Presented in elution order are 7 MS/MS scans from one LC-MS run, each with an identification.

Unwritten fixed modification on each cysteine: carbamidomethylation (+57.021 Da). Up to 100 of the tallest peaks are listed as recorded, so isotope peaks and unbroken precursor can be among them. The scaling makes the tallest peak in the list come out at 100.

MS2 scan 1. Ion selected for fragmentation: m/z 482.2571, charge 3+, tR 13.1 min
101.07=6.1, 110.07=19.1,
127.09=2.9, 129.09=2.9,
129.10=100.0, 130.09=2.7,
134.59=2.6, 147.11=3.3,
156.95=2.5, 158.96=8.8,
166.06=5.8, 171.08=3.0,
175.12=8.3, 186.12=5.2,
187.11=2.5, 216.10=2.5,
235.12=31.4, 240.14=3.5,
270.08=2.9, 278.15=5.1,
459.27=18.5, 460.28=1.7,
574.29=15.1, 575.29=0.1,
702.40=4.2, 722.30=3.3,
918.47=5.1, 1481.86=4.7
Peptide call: KQAAQSEKDAAAAR
Certainty: 90%
Error: +4.5 ppm
Matched intensity: 22%
Identified fragments:
immonium Q 101.07
y1 175.12
b2-17 240.14
y5 459.27
y6 574.29
y6 isotope 575.29
y7 702.40
y9 918.47

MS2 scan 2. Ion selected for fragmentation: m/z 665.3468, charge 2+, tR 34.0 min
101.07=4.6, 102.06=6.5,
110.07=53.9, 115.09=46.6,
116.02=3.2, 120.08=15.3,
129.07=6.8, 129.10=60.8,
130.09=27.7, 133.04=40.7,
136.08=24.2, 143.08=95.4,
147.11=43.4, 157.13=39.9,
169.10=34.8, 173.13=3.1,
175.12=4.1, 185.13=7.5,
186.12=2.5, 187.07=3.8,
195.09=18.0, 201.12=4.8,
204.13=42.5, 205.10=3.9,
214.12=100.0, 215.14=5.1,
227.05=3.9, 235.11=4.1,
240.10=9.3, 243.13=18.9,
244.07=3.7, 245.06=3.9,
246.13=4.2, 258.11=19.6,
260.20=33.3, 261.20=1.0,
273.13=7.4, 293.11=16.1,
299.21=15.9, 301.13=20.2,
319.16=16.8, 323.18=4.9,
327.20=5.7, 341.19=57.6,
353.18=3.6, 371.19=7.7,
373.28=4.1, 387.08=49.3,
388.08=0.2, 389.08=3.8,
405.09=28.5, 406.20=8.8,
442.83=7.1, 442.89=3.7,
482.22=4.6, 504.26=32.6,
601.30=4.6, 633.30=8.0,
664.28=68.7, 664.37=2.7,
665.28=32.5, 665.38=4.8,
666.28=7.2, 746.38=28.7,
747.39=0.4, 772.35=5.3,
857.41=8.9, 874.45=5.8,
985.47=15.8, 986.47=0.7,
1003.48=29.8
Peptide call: AAAIEQLEYHGK
Certainty: 99%
Error: +4.9 ppm
Matched intensity: 68%
Identified fragments:
immonium Q 101.07
immonium E 102.06
immonium H 110.07
a2 115.09
y1-18 129.10
y1-17 130.09
immonium Y 136.08
b2 143.08
y1 147.11
internal-AI-28 157.13
internal-AI 185.13
a3 186.12
internal-HG 195.09
y2 204.13
b3 214.12
internal-IE-28 215.14
internal-EQ-18 240.10
internal-IE 243.13
internal-EQ 258.11
internal-YH-28 273.13
internal-EY 293.11
a4 299.21
internal-YH 301.13
y3-18 323.18
b4 327.20
y3 341.19
internal-IEQ-18 353.18
internal-IEQ 371.19
internal-LEY 406.20
y4 504.26
y5 633.30
y6 746.38
y6 isotope 747.39
y7-17 857.41
y7 874.45
y8-18 985.47
y8-18 isotope 986.47
y8 1003.48

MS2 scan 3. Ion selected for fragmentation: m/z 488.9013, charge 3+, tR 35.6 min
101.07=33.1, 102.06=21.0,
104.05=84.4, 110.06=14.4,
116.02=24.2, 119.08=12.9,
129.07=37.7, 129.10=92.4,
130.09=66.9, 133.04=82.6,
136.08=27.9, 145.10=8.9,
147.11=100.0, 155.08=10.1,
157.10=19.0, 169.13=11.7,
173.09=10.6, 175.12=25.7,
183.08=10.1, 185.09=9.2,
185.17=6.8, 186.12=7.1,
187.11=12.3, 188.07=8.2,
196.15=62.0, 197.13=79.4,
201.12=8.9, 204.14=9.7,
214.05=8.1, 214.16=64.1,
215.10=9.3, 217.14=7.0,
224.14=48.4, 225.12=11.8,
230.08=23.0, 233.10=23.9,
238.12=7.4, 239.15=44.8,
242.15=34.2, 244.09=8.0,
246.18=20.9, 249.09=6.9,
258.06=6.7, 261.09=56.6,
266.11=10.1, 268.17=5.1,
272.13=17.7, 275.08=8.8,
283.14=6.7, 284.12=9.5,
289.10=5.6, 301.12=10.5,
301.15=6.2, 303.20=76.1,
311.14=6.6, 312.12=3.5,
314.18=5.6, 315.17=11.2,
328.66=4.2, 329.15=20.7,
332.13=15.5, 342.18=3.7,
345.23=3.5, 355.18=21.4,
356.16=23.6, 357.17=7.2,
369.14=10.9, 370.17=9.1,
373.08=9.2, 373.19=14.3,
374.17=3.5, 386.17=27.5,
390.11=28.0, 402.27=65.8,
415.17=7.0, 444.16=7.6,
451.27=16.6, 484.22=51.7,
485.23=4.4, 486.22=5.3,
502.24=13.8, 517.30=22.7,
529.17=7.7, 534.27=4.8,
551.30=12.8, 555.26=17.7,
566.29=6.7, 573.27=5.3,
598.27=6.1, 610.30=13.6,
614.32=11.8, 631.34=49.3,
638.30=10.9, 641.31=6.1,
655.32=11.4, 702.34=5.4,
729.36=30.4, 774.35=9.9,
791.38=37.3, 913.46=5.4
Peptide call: QIMEATCNDVGVK
Certainty: 99%
Error: +4.9 ppm
Matched intensity: 65%
Identified fragments:
a1 101.07
immonium E 102.06
immonium M 104.05
y1-18 129.10
y1-17 130.09
immonium C(cam) 133.04
internal-AT-28 145.10
y1 147.11
internal-AT-18 155.08
internal-VG 157.10
internal-AT 173.09
internal-DV-28 187.11
a2 214.16
internal-DV 215.10
b2-18 224.14
b2-17 225.12
internal-ND 230.08
internal-ME-28 233.10
b2 242.15
y2 246.18
internal-ME 261.09
internal-DVG 272.13
internal-CN 275.08
y3 303.20
internal-NDV 329.15
internal-MEA 332.13
b3-18 355.18
b3-17 356.16
b3 373.19
internal-IME 374.17
internal-NDVG 386.17
internal-CND 390.11
y4 402.27
b4-18 484.22
b4-18 isotope 485.23
b4 502.24
y5 517.30
b5-18 555.26
b5 573.27
y6-17 614.32
y6 631.34
y7-17 774.35
y7 791.38

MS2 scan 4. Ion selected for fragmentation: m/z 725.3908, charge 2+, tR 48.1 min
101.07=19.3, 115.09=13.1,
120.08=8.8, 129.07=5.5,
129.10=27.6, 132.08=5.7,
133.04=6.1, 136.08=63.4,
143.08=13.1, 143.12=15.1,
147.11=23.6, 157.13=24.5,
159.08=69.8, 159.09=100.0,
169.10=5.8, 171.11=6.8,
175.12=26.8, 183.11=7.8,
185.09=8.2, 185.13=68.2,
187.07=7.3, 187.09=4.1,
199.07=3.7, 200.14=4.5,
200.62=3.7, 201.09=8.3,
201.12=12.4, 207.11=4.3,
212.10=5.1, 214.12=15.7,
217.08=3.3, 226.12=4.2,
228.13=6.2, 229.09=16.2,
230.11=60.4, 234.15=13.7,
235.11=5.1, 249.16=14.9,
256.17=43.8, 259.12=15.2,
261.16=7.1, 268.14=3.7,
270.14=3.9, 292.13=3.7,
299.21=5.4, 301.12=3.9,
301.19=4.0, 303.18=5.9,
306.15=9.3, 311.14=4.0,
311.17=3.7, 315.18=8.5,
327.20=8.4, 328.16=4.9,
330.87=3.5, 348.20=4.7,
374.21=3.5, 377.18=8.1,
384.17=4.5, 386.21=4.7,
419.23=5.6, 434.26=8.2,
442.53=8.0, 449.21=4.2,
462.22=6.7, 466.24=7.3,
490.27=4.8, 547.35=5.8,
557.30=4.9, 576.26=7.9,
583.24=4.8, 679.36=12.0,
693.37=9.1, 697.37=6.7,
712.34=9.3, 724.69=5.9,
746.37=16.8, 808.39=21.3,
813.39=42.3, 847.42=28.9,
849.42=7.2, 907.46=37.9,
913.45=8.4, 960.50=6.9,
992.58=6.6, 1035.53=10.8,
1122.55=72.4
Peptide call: IAAAYITGLNDAEK
Certainty: 90%
Error: +11.0 ppm
Matched intensity: 31%
Identified fragments:
y1-18 129.10
immonium Y 136.08
y1 147.11
a2 157.13
b2 185.13
internal-AAA 214.12
b3 256.17
a4 299.21
internal-NDA 301.12
internal-AAY 306.15
b4 327.20
internal-AAAY 377.18
internal-TGLN 386.21
internal-AAYI 419.23
y4 462.22
b5 490.27
y5 576.26
y7 746.37
y8 847.42
y9 960.50
Probable co-eluting peptide: AAWSQVENVYQR [z=2] - b2 143.08, y1 175.12, y2 303.18, y3 466.24, y5 679.36, y6 808.39, y7 907.46, y8 1035.53, y9 1122.55

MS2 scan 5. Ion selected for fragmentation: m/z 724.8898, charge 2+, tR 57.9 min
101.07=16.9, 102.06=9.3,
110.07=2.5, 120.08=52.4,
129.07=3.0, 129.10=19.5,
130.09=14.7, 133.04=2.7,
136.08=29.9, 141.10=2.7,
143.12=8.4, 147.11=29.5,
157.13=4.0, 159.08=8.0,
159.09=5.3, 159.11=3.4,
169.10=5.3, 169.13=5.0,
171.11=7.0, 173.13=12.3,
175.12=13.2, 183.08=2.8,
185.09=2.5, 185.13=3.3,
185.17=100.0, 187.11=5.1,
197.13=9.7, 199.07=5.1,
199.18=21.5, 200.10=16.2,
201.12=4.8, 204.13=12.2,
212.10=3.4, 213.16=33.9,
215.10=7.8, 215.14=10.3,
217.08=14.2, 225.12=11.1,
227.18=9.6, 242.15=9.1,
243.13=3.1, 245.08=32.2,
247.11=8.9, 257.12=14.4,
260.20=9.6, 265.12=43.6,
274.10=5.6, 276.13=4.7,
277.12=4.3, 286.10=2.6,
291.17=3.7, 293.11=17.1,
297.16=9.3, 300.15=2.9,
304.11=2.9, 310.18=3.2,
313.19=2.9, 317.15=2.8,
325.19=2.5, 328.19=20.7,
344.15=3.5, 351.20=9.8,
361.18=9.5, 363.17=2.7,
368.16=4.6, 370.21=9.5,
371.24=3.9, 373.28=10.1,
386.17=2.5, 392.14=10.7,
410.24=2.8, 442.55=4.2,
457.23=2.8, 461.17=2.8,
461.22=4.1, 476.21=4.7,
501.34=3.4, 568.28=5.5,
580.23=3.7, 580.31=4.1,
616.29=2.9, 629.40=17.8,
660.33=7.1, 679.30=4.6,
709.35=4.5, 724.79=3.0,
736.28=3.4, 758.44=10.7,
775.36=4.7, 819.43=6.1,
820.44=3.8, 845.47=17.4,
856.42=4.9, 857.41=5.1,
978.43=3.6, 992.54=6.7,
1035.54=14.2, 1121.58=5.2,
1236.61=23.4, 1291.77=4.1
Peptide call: LVDEFSEGAQLLK
Certainty: 99%
Error: +6.3 ppm
Matched intensity: 46%
Identified fragments:
immonium Q 101.07
immonium E 102.06
immonium F 120.08
y1-18 129.10
y1-17 130.09
y1 147.11
a2 185.17
b2 213.16
internal-GAQ 257.12
y2 260.20
internal-SEG 274.10
b3-18 310.18
internal-AQL 313.19
b3 328.19
internal-VDE 344.15
internal-GAQL 370.21
y3 373.28
internal-EGAQ 386.17
internal-DEF 392.14
b4 457.23
y4 501.34
y6 629.40
y7 758.44
y8 845.47
y9 992.54
y10 1121.58
y11 1236.61

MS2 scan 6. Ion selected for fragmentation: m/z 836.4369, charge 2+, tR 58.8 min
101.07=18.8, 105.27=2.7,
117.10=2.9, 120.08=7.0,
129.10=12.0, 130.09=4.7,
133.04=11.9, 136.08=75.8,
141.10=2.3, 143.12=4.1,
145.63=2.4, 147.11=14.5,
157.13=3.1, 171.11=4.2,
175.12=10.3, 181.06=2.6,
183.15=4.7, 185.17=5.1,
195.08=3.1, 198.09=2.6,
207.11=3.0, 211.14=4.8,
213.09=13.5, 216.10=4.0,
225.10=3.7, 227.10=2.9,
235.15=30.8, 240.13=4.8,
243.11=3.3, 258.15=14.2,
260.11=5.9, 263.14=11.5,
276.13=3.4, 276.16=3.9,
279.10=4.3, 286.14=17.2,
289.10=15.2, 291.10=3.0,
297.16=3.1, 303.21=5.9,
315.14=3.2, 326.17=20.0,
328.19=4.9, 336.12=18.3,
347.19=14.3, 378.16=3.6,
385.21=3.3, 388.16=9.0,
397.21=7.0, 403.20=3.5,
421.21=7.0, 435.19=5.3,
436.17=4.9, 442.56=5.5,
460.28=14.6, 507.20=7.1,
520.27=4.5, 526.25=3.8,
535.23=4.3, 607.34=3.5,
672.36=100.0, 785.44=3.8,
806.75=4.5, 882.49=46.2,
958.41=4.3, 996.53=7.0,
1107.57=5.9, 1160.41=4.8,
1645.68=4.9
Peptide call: VYDGLQNPLPDLAEK
Certainty: 99%
Error: +4.6 ppm
Matched intensity: 73%
Identified fragments:
immonium Q 101.07
y1-18 129.10
y1-17 130.09
immonium Y 136.08
internal-GL-28 143.12
y1 147.11
internal-GL 171.11
internal-PL-28 183.15
internal-PL 211.14
internal-PD 213.09
a2 235.15
internal-QN 243.11
y2-18 258.15
b2 263.14
y2 276.16
internal-YD 279.10
internal-DGL 286.14
internal-LPD 326.17
internal-YDG 336.12
y3 347.19
b3 378.16
internal-PDLA 397.21
b4 435.19
y4 460.28
internal-PDLAE 526.25
internal-PLPDLA 607.34
y6 672.36
y7 785.44
y8 882.49
y9 996.53
y10-17 1107.57

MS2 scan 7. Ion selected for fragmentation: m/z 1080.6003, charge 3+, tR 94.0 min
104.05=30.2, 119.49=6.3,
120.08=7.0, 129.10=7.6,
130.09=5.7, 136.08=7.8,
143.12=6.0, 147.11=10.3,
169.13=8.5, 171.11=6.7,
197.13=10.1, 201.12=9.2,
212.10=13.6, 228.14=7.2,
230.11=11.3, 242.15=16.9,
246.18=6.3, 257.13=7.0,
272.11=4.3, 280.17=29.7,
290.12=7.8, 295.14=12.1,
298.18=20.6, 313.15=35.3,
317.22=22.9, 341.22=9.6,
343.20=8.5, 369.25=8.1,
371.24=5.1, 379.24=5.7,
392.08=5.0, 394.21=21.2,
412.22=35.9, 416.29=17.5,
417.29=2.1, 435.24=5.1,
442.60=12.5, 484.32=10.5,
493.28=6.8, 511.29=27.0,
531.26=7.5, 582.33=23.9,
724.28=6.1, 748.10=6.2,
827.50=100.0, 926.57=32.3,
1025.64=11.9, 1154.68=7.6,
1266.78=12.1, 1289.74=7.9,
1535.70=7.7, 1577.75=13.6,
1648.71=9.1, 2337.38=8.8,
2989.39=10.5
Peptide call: IGMTQLFDDEGRLTPVTVLQVVPNTVVAVK
Certainty: 90%
Error: +4.8 ppm
Matched intensity: 68%
Identified fragments:
immonium M 104.05
immonium F 120.08
y1-18 129.10
y1-17 130.09
a2 143.12
y1 147.11
b2 171.11
y2 246.18
internal-TPV-18 280.17
internal-PNT-18 295.14
internal-TPV 298.18
internal-PNT 313.15
y3 317.22
internal-VLQ 341.22
internal-TQL 343.20
internal-VVAV 369.25
internal-RLT 371.24
internal-VPNT 412.22
y4 416.29
y4 isotope 417.29
internal-PNTVV 511.29
b5 531.26
internal-PNTVVA 582.33
y8 827.50
y9 926.57
y10 1025.64
y12 1266.78
b14 1577.75

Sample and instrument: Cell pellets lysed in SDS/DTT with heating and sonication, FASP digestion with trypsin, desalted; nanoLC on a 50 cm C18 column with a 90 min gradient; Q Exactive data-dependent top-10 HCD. Experimental condition: organism: Treponema sp. T19; material: cell pellet. The protease here was trypsin. MS instrument: Q Exactive.